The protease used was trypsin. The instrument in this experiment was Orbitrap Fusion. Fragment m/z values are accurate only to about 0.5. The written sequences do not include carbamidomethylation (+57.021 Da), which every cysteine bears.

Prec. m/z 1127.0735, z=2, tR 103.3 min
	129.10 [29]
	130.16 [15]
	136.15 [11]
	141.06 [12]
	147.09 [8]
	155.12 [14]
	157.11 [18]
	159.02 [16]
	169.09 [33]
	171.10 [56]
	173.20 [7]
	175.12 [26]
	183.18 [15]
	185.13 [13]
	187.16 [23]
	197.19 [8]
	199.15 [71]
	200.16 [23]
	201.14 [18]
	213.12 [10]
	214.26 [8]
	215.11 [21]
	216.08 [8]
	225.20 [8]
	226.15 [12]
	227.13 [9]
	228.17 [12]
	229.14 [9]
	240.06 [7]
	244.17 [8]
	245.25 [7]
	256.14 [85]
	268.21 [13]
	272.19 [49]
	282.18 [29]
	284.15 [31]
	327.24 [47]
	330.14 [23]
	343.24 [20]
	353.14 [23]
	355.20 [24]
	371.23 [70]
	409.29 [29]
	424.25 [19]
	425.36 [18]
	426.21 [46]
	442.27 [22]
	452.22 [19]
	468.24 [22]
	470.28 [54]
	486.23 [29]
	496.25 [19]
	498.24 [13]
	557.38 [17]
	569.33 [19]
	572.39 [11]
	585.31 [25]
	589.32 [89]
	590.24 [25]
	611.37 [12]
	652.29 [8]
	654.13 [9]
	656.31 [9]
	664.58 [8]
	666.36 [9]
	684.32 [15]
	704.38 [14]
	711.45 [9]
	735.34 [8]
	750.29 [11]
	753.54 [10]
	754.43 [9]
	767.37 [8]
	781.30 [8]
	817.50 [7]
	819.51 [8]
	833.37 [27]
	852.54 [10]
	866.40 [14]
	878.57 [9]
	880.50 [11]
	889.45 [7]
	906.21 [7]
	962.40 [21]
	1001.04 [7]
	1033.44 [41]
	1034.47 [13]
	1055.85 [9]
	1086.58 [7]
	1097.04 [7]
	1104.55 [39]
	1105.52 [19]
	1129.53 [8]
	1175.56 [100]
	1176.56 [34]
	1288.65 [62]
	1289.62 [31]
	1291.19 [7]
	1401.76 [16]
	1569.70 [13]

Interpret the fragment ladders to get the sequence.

The precursor, m/z 1127.0735 with charge state 2+, has neutral mass 2252.132 Da.

y series from the C-terminal end, starting value H2O + H+ (19.018):
y1 175.12: +156.10 = R
y2 272.19: +97.07 = P
y4 426.21: +154.02 = a gap that may be G + P (this step gives no order)
y5 589.32: +163.11 = Y
y6 704.38: +115.06 = D
y7 833.37: +128.99 = E
y8 962.40: +129.03 = E
y9 1033.44: +71.04 = A
y10 1104.55: +71.11 = A
y11 1175.56: +71.01 = A
y12 1288.65: +113.09 = L/I
y13 1401.76: +113.11 = L/I
y15 1569.70: +167.94 = a gap that may be A + P (this step gives no order)
Going from the last y ion to the whole peptide (MH+): 683.44 = a stretch that the mass alone does not identify

b ladder, starting at 1.007 for a proton, read from the N-terminus:
b2 199.15: +198.14 = a gap that may be P + T, or V + V (this step gives no order)
b3 256.14: +56.99 = G
b4 355.20: +99.06 = V
b5 470.28: +115.08 = D
b6 569.33: +99.05 = V
b7 684.32: +114.99 = D
b8 781.30: +96.98 = P
b9 852.54: +71.24 = A

So far the sequence reads [198.14 Da]GVDVDPALLAAAEEDY[154.02 Da]PR, with masses in place of the unread parts. Each L may be isoleucine.

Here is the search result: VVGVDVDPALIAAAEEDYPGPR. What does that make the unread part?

198.14: VV, 198.137 by calculation
154.02: PG, 154.074 by calculation
Peptide mass: 2252.132 Da (calculated).

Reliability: 99%
Explained peaks: {"y11": 1175.56, "y5": 589.32, "b3": 256.14, "b2": 199.15, "y12": 1288.65, "a2": 171.10, "b5": 470.28, "y2": 272.19, "a4": 327.24, "y4": 426.21, "y9": 1033.44, "y10": 1104.55, "y11 M+1": 1176.56, "y12 M+1": 1289.62, "y7": 833.37, "y1": 175.12, "y5 M+1": 590.24, "b4": 355.20, "a5": 442.27, "y8": 962.40, "b5-H2O": 452.22, "y10 M+1": 1105.52, "b6": 569.33, "y1-H2O": 157.11, "y13": 1401.76, "b7": 684.32, "y6": 704.38, "y15": 1569.70, "y9 M+1": 1034.47, "a3": 228.17, "imm(Y)": 136.15, "b9": 852.54, "a7": 656.31, "b7-H2O": 666.36, "b8": 781.30, "y10-H2O": 1086.58}